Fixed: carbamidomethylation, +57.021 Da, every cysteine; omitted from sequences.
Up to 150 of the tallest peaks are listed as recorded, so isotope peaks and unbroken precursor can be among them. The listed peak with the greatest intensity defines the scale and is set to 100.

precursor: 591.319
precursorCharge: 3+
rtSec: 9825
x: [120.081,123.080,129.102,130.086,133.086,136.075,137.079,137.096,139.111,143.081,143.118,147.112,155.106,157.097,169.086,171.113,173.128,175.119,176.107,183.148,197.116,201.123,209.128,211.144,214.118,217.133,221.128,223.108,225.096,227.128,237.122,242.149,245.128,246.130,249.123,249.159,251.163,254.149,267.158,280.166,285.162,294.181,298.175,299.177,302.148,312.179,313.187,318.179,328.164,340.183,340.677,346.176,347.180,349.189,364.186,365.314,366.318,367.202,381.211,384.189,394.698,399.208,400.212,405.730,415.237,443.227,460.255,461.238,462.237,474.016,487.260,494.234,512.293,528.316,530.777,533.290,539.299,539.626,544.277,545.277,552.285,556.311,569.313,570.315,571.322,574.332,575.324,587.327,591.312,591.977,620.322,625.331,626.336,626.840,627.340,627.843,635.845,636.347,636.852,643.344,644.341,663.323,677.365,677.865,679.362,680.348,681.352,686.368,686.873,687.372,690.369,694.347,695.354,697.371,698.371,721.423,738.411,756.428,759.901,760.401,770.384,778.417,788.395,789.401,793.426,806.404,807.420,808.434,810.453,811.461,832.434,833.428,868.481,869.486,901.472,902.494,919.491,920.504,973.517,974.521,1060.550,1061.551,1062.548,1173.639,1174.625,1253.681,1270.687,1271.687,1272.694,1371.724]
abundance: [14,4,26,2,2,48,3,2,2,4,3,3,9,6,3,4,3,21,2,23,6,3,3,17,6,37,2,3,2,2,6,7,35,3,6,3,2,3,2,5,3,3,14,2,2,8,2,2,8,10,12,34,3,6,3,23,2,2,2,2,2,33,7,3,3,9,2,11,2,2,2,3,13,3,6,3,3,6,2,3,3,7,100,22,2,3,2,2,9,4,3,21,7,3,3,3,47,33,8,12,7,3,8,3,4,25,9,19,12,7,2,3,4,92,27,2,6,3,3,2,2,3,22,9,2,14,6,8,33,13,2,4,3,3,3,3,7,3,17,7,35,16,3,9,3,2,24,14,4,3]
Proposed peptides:
#1 [Carbamyl]-LPFTPLSYIQGLSHR | firm
Modifications: carbamylation on the N-terminus
Backbone bonds with an ion: 14 of 14
Species: Homo sapiens
Measured neutral mass: 1770.935 Da
Residues whose order the peaks leave open: none
Ions assigned: imm F 120.081; a1 129.102; imm Y 136.075; imm Y M+1 137.079; internal GL-CO 143.118; b1 157.097; internal GL 171.113; internal LS-CO 173.128; y1 175.119; internal PL-CO 183.148; internal LS 201.123; internal PL 211.144; internal PF-CO 217.133; internal FT-CO 221.128; internal SH 225.096; internal IQ 242.149; internal PF 245.128; internal PF M+1 246.130; internal FT 249.123; b2 254.149; internal PLS-H2O 280.166; y5++ 285.162; internal PLS 298.175; internal PLS M+1 299.177; y2 312.179; internal PFT-H2O 328.164; y6-H2O++ 340.183; y6-NH3++ 340.677; internal PFT 346.176; internal PFT M+1 347.180; y6++ 349.189; internal LSY 364.186; y3 399.208; y3 M+1 400.212; y7++ 405.730; internal PFTP 443.227; internal PLSY 461.238; internal YIQG 462.237; y8++ 487.260; y4 512.293; y9++ 530.777; y5-NH3 552.285; internal PFTPL 556.311; y5 569.313; y5 M+1 570.315; y5 M+2 571.322; y10++ 587.327; y11++ 635.845; y11++ M+1 636.347; y11++ M+2 636.852; internal PFTPLS 643.344; y12-H2O++ 677.365; y12-H2O++ M+1 677.865; y6-H2O 679.362; y6-NH3 680.348; y6-NH3 M+1 681.352; y12++ 686.368; y12++ M+1 686.873; y12++ M+2 687.372; y6 697.371; y6 M+1 698.371; y13++ 759.901; y13++ M+1 760.401; y7-NH3 793.426; y14++ 808.434; y7 810.453; y7 M+1 811.461; y8 973.517; y8 M+1 974.521; y9 1060.550; y9 M+1 1061.551; y9 M+2 1062.548; y10 1173.639; y11 1270.687; y11 M+1 1271.687; y11 M+2 1272.694; y12 1371.724

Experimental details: Biological source: Homo sapiens. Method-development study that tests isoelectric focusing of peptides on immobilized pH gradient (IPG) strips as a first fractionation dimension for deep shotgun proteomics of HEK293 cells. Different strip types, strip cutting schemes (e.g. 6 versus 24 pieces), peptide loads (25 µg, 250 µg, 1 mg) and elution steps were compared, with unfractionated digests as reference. Recorded for this sample: run type: fraction series; strain: HEK293; material: cells; dose: 1 mg peptide; fraction: 06. Protein cleavage by trypsin. Fragmentation used: HCD.